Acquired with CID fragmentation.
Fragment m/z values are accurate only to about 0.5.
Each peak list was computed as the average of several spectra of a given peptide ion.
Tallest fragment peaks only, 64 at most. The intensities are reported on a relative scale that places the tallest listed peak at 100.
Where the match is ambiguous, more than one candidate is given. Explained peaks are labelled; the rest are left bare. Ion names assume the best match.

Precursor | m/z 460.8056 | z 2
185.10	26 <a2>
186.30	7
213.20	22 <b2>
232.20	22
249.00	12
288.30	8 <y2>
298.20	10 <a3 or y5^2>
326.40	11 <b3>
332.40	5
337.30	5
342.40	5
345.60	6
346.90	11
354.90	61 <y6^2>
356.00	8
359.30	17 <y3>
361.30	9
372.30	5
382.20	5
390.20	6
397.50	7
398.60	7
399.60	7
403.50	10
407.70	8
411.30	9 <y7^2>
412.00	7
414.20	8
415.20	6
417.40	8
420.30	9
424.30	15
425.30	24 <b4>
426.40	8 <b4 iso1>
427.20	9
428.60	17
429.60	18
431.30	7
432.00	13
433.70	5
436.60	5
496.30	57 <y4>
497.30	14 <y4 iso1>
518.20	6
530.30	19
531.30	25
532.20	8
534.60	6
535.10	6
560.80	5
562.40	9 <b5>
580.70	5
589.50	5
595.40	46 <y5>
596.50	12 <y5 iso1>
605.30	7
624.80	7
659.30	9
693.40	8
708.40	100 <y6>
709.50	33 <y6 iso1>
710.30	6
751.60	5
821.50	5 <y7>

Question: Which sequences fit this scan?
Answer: VIIVHALR
ID confidence: 0.99